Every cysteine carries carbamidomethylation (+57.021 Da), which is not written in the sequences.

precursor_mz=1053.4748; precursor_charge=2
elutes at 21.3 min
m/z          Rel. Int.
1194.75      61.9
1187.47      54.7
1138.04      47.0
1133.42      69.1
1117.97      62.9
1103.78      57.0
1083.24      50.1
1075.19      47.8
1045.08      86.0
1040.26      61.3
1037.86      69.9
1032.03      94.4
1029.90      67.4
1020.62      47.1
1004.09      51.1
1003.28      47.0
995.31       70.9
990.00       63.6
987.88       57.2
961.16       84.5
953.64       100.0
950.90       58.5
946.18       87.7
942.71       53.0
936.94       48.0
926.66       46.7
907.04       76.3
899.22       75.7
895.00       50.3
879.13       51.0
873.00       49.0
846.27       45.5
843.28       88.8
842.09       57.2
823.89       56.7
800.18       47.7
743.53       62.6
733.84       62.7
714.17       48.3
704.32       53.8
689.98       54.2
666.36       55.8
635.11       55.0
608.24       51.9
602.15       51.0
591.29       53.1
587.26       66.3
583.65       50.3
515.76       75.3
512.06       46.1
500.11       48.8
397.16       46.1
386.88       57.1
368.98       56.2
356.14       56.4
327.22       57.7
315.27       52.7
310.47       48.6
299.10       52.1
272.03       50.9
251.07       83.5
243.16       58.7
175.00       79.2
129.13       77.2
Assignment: LSQSLAGGEFYEAHM[Oxidation]MYR
How sure: about even
Lower-ranked matches: LSQSLAGGEFYEAHMM[Oxidation]YR [less likely]
These differ only in where the modification sits.
Protein: Golgi to ER traffic protein 4 homolog (CG9853, Q9VN19)
Protein positions: 29-46
Peak identities for the leading candidate: 175.00 [y1] | 714.17 [b8] | 843.28 [b9]

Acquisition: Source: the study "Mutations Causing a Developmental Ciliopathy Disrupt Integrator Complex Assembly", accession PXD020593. The study covers Drosophila melanogaster and Homo sapiens. Experimental condition: strain: S2. The digest was prepared with trypsin. Instrument = Orbitrap Fusion. Fragment m/z values are accurate only to about 0.5.